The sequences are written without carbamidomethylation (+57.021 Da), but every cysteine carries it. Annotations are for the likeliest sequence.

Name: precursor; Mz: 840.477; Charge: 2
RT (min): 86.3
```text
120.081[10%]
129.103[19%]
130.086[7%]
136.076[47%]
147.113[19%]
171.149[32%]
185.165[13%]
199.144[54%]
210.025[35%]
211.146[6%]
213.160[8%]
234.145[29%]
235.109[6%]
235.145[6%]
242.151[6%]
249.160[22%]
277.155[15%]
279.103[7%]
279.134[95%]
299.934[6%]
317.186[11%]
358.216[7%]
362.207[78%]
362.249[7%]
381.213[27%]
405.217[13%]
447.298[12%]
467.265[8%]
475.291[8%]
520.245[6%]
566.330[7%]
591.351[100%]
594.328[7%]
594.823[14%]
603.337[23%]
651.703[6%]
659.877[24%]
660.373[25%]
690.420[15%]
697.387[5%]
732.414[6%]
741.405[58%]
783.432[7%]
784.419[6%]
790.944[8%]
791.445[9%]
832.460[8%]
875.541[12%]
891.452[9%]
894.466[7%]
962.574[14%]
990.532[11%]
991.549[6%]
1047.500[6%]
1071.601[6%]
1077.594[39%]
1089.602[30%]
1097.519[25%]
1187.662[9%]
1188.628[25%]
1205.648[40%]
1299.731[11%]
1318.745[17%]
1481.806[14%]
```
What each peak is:
Imm-F: 120.081
y1-H2O+: 129.103
y1-NH3+: 130.086
Imm-Y: 136.076
y1+: 147.113
a2+: 171.149
b2+: 199.144
internal PI: 211.146
y2+: 234.145
internal FS: 235.109
internal IQ: 242.151
internal YI-CO: 249.160
internal YI: 277.155
internal PIF: 358.216
b3+: 362.207
y3+: 381.213
internal YIQ: 405.217
a4+: 447.298
b4+: 475.291
y5+: 591.351
y11-H2O++: 594.328
y11-NH3++: 594.823
y11++: 603.337
y12++: 659.877
y12++ iso1: 660.373
y6+: 690.420
y13++: 741.405
y14++: 790.944
y14++ iso1: 791.445
y8+: 875.541
y9+: 962.574
b9+: 990.532
b10-H2O+: 1071.601
y10+: 1077.594
b10+: 1089.602
y11-NH3+: 1188.628
y11+: 1205.648
b12+: 1299.731
y12+: 1318.745
y13+: 1481.806
Peptide candidates:
1. VVYIQDSGKVPIFSK	firm, 99%
Modifications: none | Chemical formula: C79H126N18O22 | Monoisotopic mass: 1678.9294 Da | Cleavages seen: 12 of 14 | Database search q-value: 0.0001 | From protein: 5'-3' exoribonuclease 1 (XRN1, P22147) | Organism: Saccharomyces cerevisiae | Neutral mass: 1678.939 Da

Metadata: Organism of origin: Saccharomyces cerevisiae. The study asks how nucleocytoplasmic shuttling of the yeast mRNA decay factor Xrn1, imported by the karyopherin Kap120 through two nuclear localization sequences, controls mRNA synthesis and decay. Proteomics runs profile the interactome of FLAG-tagged Xrn1 purified from yeast. Conditions of this sample: treatment: anti-FLAG pull-down (bait Xrn1-FLAG); extract: SDS-PAGE in-gel tryptic digest. Enzyme used for proteolysis: trypsin. The peptide ions were fragmented by HCD; the mass spectrometer was Q Exactive.